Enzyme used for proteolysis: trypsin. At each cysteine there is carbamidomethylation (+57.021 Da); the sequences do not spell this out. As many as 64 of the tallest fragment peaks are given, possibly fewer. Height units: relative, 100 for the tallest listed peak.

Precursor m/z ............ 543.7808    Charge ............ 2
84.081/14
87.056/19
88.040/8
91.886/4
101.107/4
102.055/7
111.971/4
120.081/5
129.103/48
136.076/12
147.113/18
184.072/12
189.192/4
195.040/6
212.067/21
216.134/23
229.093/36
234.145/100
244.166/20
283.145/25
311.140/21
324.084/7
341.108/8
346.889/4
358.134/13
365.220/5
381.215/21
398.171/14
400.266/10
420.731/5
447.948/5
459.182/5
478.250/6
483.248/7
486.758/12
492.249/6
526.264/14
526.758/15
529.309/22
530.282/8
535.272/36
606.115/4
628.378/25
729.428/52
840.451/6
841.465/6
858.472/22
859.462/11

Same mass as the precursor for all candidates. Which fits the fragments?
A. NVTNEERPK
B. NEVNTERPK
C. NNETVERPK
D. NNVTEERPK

Candidate C.

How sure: near certain, 99%
Fragment annotation: imm K-NH3 (84.081); a1 (87.056); imm K (101.107); imm E (102.055); y1-H2O (129.103); y1 (147.113); b2-NH3 (212.067); b2 (229.093); y2 (244.166); b3-NH3 (341.108); b3 (358.134); y6++ (365.220); y3 (400.266); y7-H2O++ (420.731); b4 (459.182); y8-NH3++ (478.250); y8++ (486.758); y4 (529.309); precursor-NH3++ (535.272); y5 (628.378); y6 (729.428); y7-H2O (840.451); y7 (858.472)